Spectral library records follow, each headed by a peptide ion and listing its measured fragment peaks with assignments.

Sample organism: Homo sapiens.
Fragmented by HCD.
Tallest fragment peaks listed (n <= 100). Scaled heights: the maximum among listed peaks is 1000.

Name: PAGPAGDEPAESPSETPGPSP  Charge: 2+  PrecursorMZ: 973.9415
1252.579:1000 (y13),1381.620:242 (y14),1553.670:224 (y16),226.118:176 (b3),955.447:167 (y10),566.256:145 (b7),
426.246:126,1084.490:122 (y11),341.145:108 (int PAGD),366.213:99 (a5),1496.645:98 (y15),398.166:97,
1155.526:95 (y12),527.293:94,1206.572:93,695.298:90 (b8),169.097:85 (b2),394.207:84 (b5),
377.204:83,1363.610:75 (y14-H2O),141.102:72 (a2),409.219:72,868.414:66 (y9),470.187:66 (int PAGDE),
1624.698:61 (y17),861.386:60,840.418:55,1252.699:55,451.227:50 (b6),147.113:48,
155.081:48 (int GP),476.272:45,889.896:43,110.071:42,129.102:42,527.205:40,
626.791:40,1050.569:40,380.155:39,258.144:38,667.299:38,852.372:35,
677.282:35 (b8-H2O),520.248:35,352.160:35,598.242:33,1721.708:32,1778.731:32,
1208.543:31,442.191:31,276.155:30,509.196:30,269.161:29,548.243:29 (b7-H2O),
479.187:28,255.144:28,1149.631:27,266.124:26,297.155:26 (int AGPA),1382.599:26,
452.177:26,499.212:25,1849.762:24,909.429:23,423.233:23 (a6),1335.596:23,
1234.548:23 (y13-H2O),1161.571:22,469.202:22,1033.484:22,130.086:22,323.171:22 (b4),
115.086:22,1216.575:22,245.095:21,283.139:21 (int GPAG),451.191:21,1525.075:20,
1032.470:20,1207.556:20,580.232:19,307.139:19,385.171:19 (int PAES),212.102:19,
1554.639:19,309.156:19,298.139:19 (int EPA),975.938:19,1158.527:19 (b13-H2O),181.097:19,
937.431:19 (y10-H2O),809.320:19,244.093:19 (int AGD),441.190:18,252.134:18 (int PGP),925.404:18,
1163.509:17,1317.588:17,1901.479:17,272.171:17
P(correct): 90%

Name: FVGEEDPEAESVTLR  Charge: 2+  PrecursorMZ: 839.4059
1001.529:1000 (y9),219.150:436 (a2),120.081:337 (imm F),1116.557:284 (y10),943.492:252,1431.662:221 (y13),
790.471:187,501.269:177 (y9++),1245.602:172 (y11),775.432:158 (y7),247.145:151 (b2),575.356:149 (y5),
187.072:145 (int GE),704.398:123 (y6),956.927:122,594.327:117,175.120:108 (y1),304.167:95 (b3),
365.219:92,243.109:89,956.418:89,389.251:86 (y3),431.143:85 (int GEED),1020.501:78,
660.391:78,658.408:76,316.114:72 (int GEE),904.478:72 (y8),348.192:70,337.224:66,
159.077:65 (int GE-CO),159.092:59,609.342:57,899.394:33,419.227:33,110.072:32,
433.210:32 (b4),843.373:30,230.114:30,523.129:30,318.146:29,889.431:29,
113.071:29,488.322:28 (y4),457.256:28,530.211:27,286.141:26 (int VGE),288.203:26 (y2),
367.159:26,277.155:25,298.140:24 (int PEA),553.239:24,955.911:24,731.403:24,
356.194:22,965.513:22,947.540:22,413.130:22,132.077:21,229.096:21,
229.118:21,1323.651:21,677.278:21 (b6),245.078:21 (int ED),983.527:20 (y9-H2O),213.088:20 (int DP),
227.103:20 (int PE),517.230:19,426.198:19,1196.498:19,551.122:18,415.186:18 (int VGEE),
226.084:18,544.239:18 (b5-H2O),427.184:18 (int PEAE),743.811:18,642.288:18,306.155:18,
586.853:17,120.073:17,256.094:17,199.108:17 (int PE-CO),497.483:16,332.193:16,
668.398:16,317.125:16,446.213:16,320.302:16,259.093:15 (int EE),574.463:15,
233.129:14,275.639:14,269.944:14,261.124:13,311.394:13,183.113:13,
193.773:13,263.313:12,129.102:12,267.567:12
P(correct): 99%

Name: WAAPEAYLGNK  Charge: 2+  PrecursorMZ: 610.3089
258.124:1000 (b2),159.092:807 (imm W),891.456:801 (y8),486.279:706,676.439:583,130.065:528,
187.144:515,485.273:510,120.081:483,230.130:421 (a2),201.087:410,563.364:408,
215.140:401,962.486:394 (y9),170.060:383,492.290:345,860.558:342,136.076:320 (imm Y),
137.117:316,789.529:315,173.128:310,323.134:300,197.128:295,680.430:292,
963.478:281,341.145:276,903.470:272,158.096:269,412.183:262,450.276:252,
329.160:251 (b3),446.233:251 (y8++),226.119:249,298.139:248 (int APE),793.507:242,1033.528:241 (y10),
594.322:240 (y5),101.071:236,665.361:235 (y6),461.203:234 (int PEAY),132.081:234,431.262:226 (y4),
241.097:214,227.103:195,864.554:141,173.092:140,621.380:133,318.175:132 (y3),
129.102:131 (y1-H2O),908.483:125,242.159:121,314.171:120,142.122:119,185.128:116,
284.140:110,1002.546:109,195.076:105,567.349:103,794.398:102 (y7),201.122:101,
185.164:99,185.107:98,296.197:98,183.076:93,362.211:90,155.081:86,
379.238:81,213.085:81,795.419:79,904.485:77,200.106:76,183.113:76,
181.139:76,874.421:75 (y8-NH3),213.102:74,296.162:73,1138.688:72,196.077:72,
128.106:72,199.107:71,591.370:70,156.080:68,235.143:66,223.148:65,
213.159:65,753.895:62,306.224:59,216.138:56,196.096:55,101.744:51
P(correct): 99%

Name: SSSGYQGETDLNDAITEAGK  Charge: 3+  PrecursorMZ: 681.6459
505.263:1000 (y5),618.348:738 (y6),918.455:553 (y9),804.411:523 (y8),689.384:509 (y7),275.172:388 (y3),
1012.388:271 (b10),204.135:224 (y2),404.215:201 (y4),301.115:198 (b4-H2O),610.248:166 (b6),136.076:158 (imm Y),
482.191:143 (b5),454.194:141 (a5),901.430:139 (y9-NH3),187.072:133 (int GE),230.078:124 (int ND),217.083:120 (int TD),
175.072:111 (b2),592.238:108 (b6-H2O),796.312:104 (b8),464.179:104 (b5-H2O),436.184:102 (int SGYQ),147.077:98 (a2),
531.205:96,1031.541:95 (y10),386.204:86 (y4-H2O),244.093:83 (b3-H2O),308.125:80 (int SGY),994.378:80 (b10-H2O),
292.130:77 (int YQ),446.168:75,745.301:75,201.124:74 (int DL-CO),343.162:73 (int DLN),1146.571:71 (y11),
403.147:71 (int GETD),231.098:70 (int ET),129.103:66 (y1-H2O),574.228:60,559.237:60,1125.473:58 (b11),
513.194:57,575.216:56,385.135:55,129.066:53 (int AG),319.125:53 (b4),147.113:52 (y1),
514.180:51,778.300:51 (b8-H2O),228.135:50 (int LN),159.077:47 (int GE-CO),418.173:47,487.253:46 (y5-H2O),
838.321:46,499.219:46,1247.613:45 (y12),516.231:45,667.270:44 (b7),315.131:44 (int QGE),
496.167:43,593.232:42,458.190:42 (int DLND),414.200:40 (int LNDA),649.257:40 (b7-H2O),349.151:39 (int GYQ),
157.062:38 (b2-H2O),298.103:38,897.357:38 (b9),613.249:38,1129.543:38 (y11-NH3),419.157:38,
873.361:37,186.124:36 (y2-H2O),772.365:36 (y15-H2O++),1107.461:36 (b11-H2O),229.118:36 (int DL),283.104:36,
728.278:36,412.146:35,630.276:35,1408.563:34 (b14-NH3),193.098:34,369.176:34,
622.249:34,900.453:34 (y9-H2O),760.295:33,631.255:32,879.349:32 (b9-H2O),1014.518:31 (y10-NH3),
929.425:31,820.310:31,302.135:31 (int TEA),397.167:30,288.119:30 (int GET),437.179:30,
293.111:29,856.341:29,325.152:29,415.221:29 (int AITE)
P(correct): 99%

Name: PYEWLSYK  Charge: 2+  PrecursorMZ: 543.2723
233.130:1000 (a2),147.113:821 (y1),136.076:816 (imm Y),397.210:494 (y3),129.103:463 (y1-H2O),120.081:441,
130.087:437 (y1-NH3),510.296:332 (y4),988.481:326 (y7),110.072:297,261.124:271 (b2),696.377:262 (y5),
159.092:258 (imm W),310.177:236 (y2),825.419:231 (y6),479.193:191 (int YEW),390.168:181 (b3),223.109:162,
166.714:146,293.116:145 (int YE),325.695:134,204.136:132,613.294:129,1017.810:122,
885.873:120,468.091:119,227.993:116,321.780:116,498.244:116,829.927:115,
451.548:111,120.901:109,765.439:109,711.723:108,509.402:104,726.555:103,
550.265:103 (int WLSY),131.649:102,473.958:101,104.633:101,107.989:100,179.020:98,
929.428:96,145.904:95,124.712:92,155.301:90,479.624:87
P(correct): 99%